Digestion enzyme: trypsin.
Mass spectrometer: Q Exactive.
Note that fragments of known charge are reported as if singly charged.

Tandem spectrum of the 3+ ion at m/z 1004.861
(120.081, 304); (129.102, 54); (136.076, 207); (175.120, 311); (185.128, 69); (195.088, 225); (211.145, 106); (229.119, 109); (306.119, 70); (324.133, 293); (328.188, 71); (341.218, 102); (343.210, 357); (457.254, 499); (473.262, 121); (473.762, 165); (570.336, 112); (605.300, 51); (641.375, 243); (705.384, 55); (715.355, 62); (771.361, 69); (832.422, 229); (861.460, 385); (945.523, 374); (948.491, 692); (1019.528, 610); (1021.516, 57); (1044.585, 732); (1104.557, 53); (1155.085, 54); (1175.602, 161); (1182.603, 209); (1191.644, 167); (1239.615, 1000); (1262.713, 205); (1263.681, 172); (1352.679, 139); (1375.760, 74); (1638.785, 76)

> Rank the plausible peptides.
GHEPLAVGALVFAIGNNIGYASGYAINPAR - 99%

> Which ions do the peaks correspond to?
175.120 y1, 343.210 y3, 457.254 y4, 570.336 y5, 641.375 y6, 861.460 y8, 948.491 y9, 1019.528 y10, 1182.603 y11, 1239.615 y12, 1352.679 y13, 195.088 b2, 324.133 b3, 605.300 b6, 832.422 b9, 945.523 b10, 473.262 b10(2+), 1044.585 b11, 1191.644 b12, 1262.713 b13, 1375.760 b14, 306.119 b3-H2O, 185.128 LA internal, 211.145 PL internal, 341.218 LAVG internal, 120.081 imm. F, 136.076 imm. Y

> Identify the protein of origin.
Aquaglyceroporin-1 (AQP1, Q6ZXT4), residues 244 to 273.

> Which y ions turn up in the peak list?
y1, y3, y4, y5, y6, y8, y9, y10, y11, y12 and y13.

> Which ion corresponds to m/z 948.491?
The peak at m/z 948.491 is the ion y9, which here means the last 9 residues (SGYAINPAR), charge 1+.

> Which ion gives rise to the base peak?
m/z: 1239.615 | Ion: y12 | Description: the last 12 residues (GYASGYAINPAR), charge 1+